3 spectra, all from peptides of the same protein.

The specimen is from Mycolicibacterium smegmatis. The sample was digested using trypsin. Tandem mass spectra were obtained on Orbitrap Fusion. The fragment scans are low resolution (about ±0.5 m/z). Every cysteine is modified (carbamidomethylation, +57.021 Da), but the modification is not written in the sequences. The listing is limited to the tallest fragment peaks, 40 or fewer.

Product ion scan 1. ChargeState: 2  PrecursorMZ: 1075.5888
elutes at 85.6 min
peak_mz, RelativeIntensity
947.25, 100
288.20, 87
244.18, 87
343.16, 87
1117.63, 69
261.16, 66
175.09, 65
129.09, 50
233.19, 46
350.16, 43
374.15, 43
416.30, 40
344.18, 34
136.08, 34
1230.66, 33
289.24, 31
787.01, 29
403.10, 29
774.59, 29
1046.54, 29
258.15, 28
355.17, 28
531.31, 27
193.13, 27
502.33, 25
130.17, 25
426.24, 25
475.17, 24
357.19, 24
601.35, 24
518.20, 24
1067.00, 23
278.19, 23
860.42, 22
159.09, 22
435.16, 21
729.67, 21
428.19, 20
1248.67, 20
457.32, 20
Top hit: TGVPYITSTLAVSSLEDIRK, firm, 99%
Peaks accounted for: y17++ 947.25, y10+ 1117.63, y1-H2O+ 129.09, y3+ 416.30, Imm-Y 136.08, y11+ 1230.66, y9+ 1046.54, b3+ 258.15, b4+ 355.17, y4+ 531.31, b5+ 518.20, y7+ 860.42, b2+ 159.09

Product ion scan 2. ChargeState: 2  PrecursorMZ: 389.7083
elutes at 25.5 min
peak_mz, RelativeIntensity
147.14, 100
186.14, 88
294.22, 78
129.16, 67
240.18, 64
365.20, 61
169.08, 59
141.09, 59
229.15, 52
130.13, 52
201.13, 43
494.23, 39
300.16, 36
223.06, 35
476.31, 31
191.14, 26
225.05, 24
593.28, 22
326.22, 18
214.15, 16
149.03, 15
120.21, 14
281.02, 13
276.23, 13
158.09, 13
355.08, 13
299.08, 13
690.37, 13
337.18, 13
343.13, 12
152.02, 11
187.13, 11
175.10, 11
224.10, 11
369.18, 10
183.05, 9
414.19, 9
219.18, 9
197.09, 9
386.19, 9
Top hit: ANVEAFK, firm, 99%
Peaks accounted for: y1+ 147.14, b2+ 186.14, y2+ 294.22, y1-H2O+ 129.16, y3+ 365.20, b2-NH3+ 169.08, y4+ 494.23, y5+ 593.28, Imm-F 120.21, y2-H2O+ 276.23, a2+ 158.09, y6-NH3+ 690.37, b4+ 414.19, a4+ 386.19

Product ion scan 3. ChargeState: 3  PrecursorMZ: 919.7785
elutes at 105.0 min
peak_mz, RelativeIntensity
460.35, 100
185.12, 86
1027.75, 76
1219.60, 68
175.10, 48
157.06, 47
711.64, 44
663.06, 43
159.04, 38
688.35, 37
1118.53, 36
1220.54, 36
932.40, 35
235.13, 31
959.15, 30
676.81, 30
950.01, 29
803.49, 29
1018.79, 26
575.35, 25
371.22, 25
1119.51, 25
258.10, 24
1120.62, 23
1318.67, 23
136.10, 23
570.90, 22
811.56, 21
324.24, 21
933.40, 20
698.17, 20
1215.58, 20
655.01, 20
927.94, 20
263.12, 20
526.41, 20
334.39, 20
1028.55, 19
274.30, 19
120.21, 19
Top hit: LAADFWHGLFGHSVTWEDIDWVR, firm, 99%
Peaks accounted for: y3+ 460.35, b2+ 185.12, y17++ 1027.75, y9+ 1219.60, y1+ 175.10, a2+ or y1-H2O+ 157.06, b13-H2O++ 711.64, Imm-W 159.04, y5+ 688.35, y8+ 1118.53, y9+ isotope 1220.54, y7+ 932.40, y16++ 959.15, b12++ 676.81, y16-H2O++ 950.01, y6+ 803.49, y4+ 575.35, b4+ 371.22, y8+ isotope 1119.51, y10+ 1318.67, b15-H2O++ 811.56, y7+ isotope 933.40, b11+ 1215.58, y2+ 274.30, Imm-F 120.21

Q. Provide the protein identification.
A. L-lactate 2-monooxygenase (MSMEI_3870, I7FNP4).

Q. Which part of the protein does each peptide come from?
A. ANVEAFK (58-64), TGVPYITSTLAVSSLEDIRK (122-141), LAADFWHGLFGHSVTWEDIDWVR (235-257).

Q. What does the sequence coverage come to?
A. The covered part amounts to 50 of 394 residues (13%).